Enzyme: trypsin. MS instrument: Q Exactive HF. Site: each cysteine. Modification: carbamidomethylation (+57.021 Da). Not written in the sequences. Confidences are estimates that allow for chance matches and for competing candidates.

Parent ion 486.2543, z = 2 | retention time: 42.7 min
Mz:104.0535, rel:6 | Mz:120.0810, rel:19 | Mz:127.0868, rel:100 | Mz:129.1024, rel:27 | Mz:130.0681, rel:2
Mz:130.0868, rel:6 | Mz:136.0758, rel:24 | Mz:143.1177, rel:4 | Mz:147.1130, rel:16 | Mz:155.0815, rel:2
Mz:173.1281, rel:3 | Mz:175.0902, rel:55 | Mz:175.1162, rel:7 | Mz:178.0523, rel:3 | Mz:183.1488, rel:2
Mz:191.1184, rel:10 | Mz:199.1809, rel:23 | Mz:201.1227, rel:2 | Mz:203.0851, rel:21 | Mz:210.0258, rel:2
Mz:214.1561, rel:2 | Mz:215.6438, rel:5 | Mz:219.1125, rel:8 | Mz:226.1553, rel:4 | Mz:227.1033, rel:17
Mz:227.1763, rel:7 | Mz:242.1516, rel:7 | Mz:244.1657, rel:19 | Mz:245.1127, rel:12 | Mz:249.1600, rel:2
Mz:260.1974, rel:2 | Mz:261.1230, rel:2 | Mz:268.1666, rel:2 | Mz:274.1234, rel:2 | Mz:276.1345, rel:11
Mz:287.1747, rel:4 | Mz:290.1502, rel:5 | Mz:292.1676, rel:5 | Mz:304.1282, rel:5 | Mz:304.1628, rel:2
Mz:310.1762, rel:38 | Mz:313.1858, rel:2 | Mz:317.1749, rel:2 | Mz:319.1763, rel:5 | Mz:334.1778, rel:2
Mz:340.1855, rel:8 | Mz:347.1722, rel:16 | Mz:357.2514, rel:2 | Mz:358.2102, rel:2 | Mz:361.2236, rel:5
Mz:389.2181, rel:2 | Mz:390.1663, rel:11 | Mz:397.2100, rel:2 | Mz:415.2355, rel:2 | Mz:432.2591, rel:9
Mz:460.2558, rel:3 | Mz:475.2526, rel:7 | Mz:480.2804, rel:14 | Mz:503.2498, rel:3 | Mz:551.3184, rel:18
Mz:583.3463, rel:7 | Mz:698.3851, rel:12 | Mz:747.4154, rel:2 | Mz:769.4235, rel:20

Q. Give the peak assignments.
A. y1 +K = 147.11, y2 +Y = 310.18, y4 +GI = 480.28, y5 +A = 551.32, y6 +F = 698.39, y7 +A = 769.42, b2 +AM = 203.09, b3 +A = 274.12, y1-H2O = 129.10, y1-NH3 = 130.09, y2-H2O = 292.17, a2 = 175.09, int(AGI) = 242.15, int(FAG) = 276.13, int(AFA) = 290.15, int(GIY) = 334.18, int(AFAG) = 347.17, int(FAGI) = 389.22, immonium M = 104.05, immonium F = 120.08, immonium Y = 136.08

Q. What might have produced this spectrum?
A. {"AMAFAGIYK": 0.99}

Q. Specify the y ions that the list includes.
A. y1, y2, y4, y5, y6 and y7.

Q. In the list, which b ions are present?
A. b2 and b3.